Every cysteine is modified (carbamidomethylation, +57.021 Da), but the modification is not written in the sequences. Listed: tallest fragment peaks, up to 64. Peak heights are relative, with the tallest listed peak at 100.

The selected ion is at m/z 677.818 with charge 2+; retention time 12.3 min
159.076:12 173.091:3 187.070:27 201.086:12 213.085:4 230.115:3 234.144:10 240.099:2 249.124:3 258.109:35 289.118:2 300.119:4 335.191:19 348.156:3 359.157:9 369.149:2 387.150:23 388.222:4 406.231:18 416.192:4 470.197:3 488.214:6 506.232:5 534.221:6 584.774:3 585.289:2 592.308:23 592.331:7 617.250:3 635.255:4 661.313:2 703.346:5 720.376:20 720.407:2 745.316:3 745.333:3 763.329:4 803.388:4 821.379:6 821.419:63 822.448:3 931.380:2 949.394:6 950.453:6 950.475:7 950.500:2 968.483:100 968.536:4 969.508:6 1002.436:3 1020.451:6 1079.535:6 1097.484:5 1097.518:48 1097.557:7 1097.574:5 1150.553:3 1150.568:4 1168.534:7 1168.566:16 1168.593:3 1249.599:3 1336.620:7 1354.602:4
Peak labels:
m/z 234.14: y2+
m/z 335.19: y3+
m/z 406.23: y4+
m/z 592.31: y5+
m/z 720.38: y6+
m/z 821.42: y7+
m/z 968.48: y8+
m/z 1097.52: y9+
m/z 1168.57: y10+
m/z 584.77: y10++
m/z 187.07: b2+
m/z 258.11: b3+
m/z 387.15: b4+
m/z 534.22: b5+
m/z 635.26: b6+
m/z 763.33: b7+
m/z 949.39: b8+
m/z 1020.45: b9+
m/z 388.22: y4-H2O+
m/z 703.35: y6-NH3+
m/z 950.48: y8-H2O+
m/z 1079.54: y9-H2O+
m/z 1150.55: y10-H2O+
m/z 240.10: b3-H2O+
m/z 617.25: b6-H2O+
m/z 745.32: b7-H2O+
m/z 931.38: b8-H2O+
m/z 1002.44: b9-H2O+
m/z 159.08: a2+
m/z 230.12: a3+
m/z 359.16: a4+
m/z 173.09: AT internal
m/z 201.09: AE internal
m/z 249.12: FT internal
m/z 348.16: AEF internal
m/z 416.19: TQW internal
Shortlist:
#1 DAAEFTQWATSK, probability 0.99
Chemical formula: C60H87N15O21; Monoisotopic mass: 1353.6201 Da; Matched intensity: 81%; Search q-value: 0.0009; Order not shown by the fragments: D1-A2, S11-K12

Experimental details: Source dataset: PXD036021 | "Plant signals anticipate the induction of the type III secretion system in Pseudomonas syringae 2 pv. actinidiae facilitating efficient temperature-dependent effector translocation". The sample was obtained from Pseudomonas syringae. The protein sample was treated with trypsin for digestion. Mass spectrometer used: TripleTOF 5600.